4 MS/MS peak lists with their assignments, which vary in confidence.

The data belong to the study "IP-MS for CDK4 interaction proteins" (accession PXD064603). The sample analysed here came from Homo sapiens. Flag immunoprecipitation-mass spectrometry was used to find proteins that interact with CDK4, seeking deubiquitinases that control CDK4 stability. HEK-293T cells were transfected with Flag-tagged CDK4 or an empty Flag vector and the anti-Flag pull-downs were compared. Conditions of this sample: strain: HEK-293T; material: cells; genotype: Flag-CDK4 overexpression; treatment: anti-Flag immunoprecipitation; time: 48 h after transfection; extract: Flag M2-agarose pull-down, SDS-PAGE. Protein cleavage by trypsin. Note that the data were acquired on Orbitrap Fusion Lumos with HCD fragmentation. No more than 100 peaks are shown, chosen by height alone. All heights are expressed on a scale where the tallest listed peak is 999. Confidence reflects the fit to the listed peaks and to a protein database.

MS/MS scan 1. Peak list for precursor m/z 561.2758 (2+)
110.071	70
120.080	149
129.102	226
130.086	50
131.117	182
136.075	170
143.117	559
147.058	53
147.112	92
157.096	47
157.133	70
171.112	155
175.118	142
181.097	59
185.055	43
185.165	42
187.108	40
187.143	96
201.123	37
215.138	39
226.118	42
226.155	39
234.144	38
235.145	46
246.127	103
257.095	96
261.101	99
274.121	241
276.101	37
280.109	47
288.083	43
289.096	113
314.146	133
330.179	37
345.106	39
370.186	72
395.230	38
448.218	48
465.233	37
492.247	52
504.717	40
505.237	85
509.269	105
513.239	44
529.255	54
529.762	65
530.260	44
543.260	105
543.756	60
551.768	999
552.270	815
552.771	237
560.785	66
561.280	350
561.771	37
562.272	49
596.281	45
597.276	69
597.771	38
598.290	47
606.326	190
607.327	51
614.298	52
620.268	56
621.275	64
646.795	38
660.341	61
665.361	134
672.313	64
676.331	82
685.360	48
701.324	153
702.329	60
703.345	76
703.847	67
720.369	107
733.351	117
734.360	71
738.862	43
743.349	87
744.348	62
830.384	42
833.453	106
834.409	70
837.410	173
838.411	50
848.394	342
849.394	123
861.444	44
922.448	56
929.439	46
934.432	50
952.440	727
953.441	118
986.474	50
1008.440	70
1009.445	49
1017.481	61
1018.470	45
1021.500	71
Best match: NC[+71.0371]LNPQFSK (prob. 0.40)
Ion assignments: imm F (120.080), y(1)-H2O (129.102), y(1)-NH3 (130.086), y(1) (147.112), y(2) (234.144), a(2) (261.101), b(2) (289.096), y(4)-NH3 (492.247), y(4) (509.269), y(5) (606.326), y(5) iso1 (607.327), y(6)-NH3 (703.345), y(6) (720.369), y(7) (833.453)

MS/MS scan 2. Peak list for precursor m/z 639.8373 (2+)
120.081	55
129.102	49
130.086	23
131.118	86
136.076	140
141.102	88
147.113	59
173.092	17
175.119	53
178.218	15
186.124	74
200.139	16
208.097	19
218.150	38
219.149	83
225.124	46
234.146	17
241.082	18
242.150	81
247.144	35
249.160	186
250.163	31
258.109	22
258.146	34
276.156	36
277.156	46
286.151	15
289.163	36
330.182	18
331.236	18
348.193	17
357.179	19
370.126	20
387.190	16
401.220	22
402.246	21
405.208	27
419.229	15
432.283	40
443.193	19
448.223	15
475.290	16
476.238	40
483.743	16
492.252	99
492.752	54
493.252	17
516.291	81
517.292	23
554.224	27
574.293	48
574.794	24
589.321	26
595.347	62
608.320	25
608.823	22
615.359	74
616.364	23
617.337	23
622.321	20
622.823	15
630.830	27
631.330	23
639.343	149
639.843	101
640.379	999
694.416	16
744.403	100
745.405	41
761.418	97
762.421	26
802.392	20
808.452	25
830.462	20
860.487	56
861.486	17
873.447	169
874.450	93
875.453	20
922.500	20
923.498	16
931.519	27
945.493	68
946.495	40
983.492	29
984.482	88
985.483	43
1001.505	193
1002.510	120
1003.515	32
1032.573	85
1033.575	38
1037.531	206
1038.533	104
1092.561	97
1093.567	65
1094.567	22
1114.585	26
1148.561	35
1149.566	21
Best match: LQN[+0.9840]NNVYTIAK (prob. 0.98)
Theoretical neutral mass: 1277.6616 Da
Share of listed intensity explained: 22%
Backbone bonds with an ion: 9 of 10
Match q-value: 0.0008
Taxon: Homo sapiens
Ion assignments: y(1)-H2O (129.102), y(1)-NH3 (130.086), imm Y (136.076), y(1) (147.113), y(2)-H2O (200.139), y(2) (218.150), b(2)-NH3 (225.124), b(2) (242.150), y(3) (331.236), b(3) (357.179), y(4) (432.283), int N[+0.9840]NNV (443.193), y(10)-H2O^2 (574.293), y(10)-H2O^2 iso1 (574.794), y(5) (595.347), prec-H2O^2 (630.830), prec-H2O^2 iso1 (631.330), prec^2 (639.843), y(6) (694.416), y(7) (808.452), y(8) (922.500), y(8) iso1 (923.498), y(9) (1037.531), y(9) iso1 (1038.533), y(10)-NH3 (1148.561), y(10)-NH3 iso1 (1149.566)

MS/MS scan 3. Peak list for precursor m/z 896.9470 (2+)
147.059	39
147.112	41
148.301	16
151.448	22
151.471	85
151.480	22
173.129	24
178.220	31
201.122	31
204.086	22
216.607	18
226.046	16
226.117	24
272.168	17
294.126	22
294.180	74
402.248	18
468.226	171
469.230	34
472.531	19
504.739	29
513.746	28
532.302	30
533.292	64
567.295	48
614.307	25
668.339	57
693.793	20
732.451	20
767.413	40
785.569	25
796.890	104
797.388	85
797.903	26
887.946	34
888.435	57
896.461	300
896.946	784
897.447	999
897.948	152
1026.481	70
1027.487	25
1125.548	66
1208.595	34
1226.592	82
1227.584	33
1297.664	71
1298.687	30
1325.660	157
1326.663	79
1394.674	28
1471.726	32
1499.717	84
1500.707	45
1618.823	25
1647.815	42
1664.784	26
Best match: VTPQREEGEVTVC[+71.0371]FK (prob. 0.90)
Theoretical neutral mass: 1791.8825 Da
Share of listed intensity explained: 77%
Backbone bonds with an ion: 7 of 14
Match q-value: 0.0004
Taxon: Homo sapiens
Ion assignments: y(1) (147.112), a(2) (173.129), b(2) (201.122), int PQ (226.117), y(2) (294.180), y(3) (468.226), y(3) iso1 (469.230), b(9)-H2O^2 (504.739), b(9)^2 (513.746), y(4) (567.295), y(5) (668.339), y(6) (767.413), y(13)^2 (796.890), y(13)^2 iso1 (797.388), prec-H2O^2 (887.946), prec-NH3^2 (888.435), prec^2 (896.946), prec^2 iso1 (897.447), prec^2 iso2 (897.948), b(9) (1026.481), b(9) iso1 (1027.487), b(10) (1125.548), b(11)-H2O (1208.595), b(11) (1226.592), a(12) (1297.664), b(12) (1325.660), b(12) iso1 (1326.663), b(13) (1499.717), b(13) iso1 (1500.707)

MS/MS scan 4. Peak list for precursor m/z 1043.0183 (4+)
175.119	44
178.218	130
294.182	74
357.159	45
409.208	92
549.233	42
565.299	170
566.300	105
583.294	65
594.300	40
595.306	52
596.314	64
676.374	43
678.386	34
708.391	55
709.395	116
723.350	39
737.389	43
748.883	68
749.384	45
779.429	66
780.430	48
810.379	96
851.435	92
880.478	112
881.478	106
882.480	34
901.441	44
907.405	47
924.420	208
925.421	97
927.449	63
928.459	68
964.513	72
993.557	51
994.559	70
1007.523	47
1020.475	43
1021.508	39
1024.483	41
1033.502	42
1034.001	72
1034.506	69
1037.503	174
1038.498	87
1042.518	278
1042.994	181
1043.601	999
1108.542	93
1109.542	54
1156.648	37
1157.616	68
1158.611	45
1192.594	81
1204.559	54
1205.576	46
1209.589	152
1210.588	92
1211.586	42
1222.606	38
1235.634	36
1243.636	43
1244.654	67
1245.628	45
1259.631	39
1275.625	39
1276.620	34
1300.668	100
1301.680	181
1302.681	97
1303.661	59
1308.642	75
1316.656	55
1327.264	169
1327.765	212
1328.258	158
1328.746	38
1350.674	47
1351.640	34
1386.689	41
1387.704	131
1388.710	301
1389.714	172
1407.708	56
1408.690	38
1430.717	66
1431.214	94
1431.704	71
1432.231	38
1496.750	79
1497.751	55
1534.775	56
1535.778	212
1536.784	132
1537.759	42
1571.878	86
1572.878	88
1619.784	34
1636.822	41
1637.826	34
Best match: AALPSHVVTMLDNFPTN[+0.9840]LHPM[+15.9949]SQLSAAVTALNSESNFAR (prob. 0.30); alternatively AALPSHVVTMLDNFPTNLHPM[+15.9949]SQLSAAVTALNSESNFAR selected as M+1 (prob. 0.25); alternatively AALPSHVVTMLDN[+0.9840]FPTNLHPM[+15.9949]SQLSAAVTALNSESNFAR (prob. 0.15); alternatively AALPSHVVTMLDNFPTNLHPM[+15.9949]SQ[+0.9840]LSAAVTALNSESNFAR (prob. 0.05)
Ion assignments, assuming the first: y(1) (175.119), y(5) (594.300), b(7) (676.374), y(6) (723.350), b(14)^2 (748.883), b(14)^2 iso1 (749.384), y(7) (810.379), y(8)-NH3 (907.405), y(8) (924.420), y(8) iso1 (925.421), b(10) (1007.523), y(9)-NH3 (1020.475), b(19)-H2O^2 (1021.508), y(9) (1037.503), y(9) iso1 (1038.498), y(10) (1108.542), y(10) iso1 (1109.542), b(34)^3 (1192.594), y(11) (1209.589), y(11) iso1 (1210.588), y(11) iso2 (1211.586), b(12) (1235.634), b(36)^3 (1259.631), y(12) (1308.642), b(24)^2 (1316.656), b(25)-NH3^2 (1351.640), b(26)-H2O^2 (1386.689), b(14) (1496.750), b(14) iso1 (1497.751), y(15) (1537.759)